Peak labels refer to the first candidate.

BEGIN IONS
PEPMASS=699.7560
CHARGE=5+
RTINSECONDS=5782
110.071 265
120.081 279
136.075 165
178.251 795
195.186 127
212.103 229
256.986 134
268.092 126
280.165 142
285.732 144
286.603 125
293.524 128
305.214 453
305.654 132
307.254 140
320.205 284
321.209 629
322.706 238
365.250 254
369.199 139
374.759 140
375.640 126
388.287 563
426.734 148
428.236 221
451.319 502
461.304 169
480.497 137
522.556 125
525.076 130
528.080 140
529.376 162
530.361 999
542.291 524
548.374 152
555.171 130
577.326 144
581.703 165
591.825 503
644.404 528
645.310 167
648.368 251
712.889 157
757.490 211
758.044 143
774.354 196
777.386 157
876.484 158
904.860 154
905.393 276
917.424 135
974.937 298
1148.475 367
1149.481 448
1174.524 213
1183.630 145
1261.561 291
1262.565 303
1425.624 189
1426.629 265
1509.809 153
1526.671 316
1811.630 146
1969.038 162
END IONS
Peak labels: 110.071 -> immonium H, 120.081 -> immonium F, 136.075 -> immonium Y, 305.214 -> cleaved tag, 322.706 -> b3(2+), 369.199 -> y3, 530.361 -> b2, 644.404 -> b3, 645.310 -> y5, 757.490 -> b4, 774.354 -> y6, 905.393 -> y7, 1148.475 -> y10, 1149.481 -> y10 isotope, 1261.561 -> y11, 1262.565 -> y11 isotope
Putative peptide: K[TMTpro]PNIINFDTSLPTSHTYLGADMEEFHGR [90%]
Mods: a TMTpro tag on K1
Calculated monoisotopic mass: 3493.7261 Da
Precursor error: +5.0 ppm
Explained intensity: 33%
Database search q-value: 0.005
Protein match: Protein cereblon (CRBN, Q96SW2)
Position in protein: 43-70
Order taken from the database: K1-P2, I5-Y17, G19-D21, E24-F25, H26-R28

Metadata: Organism: Homo sapiens. Protease used: trypsin. Fragmentation: HCD.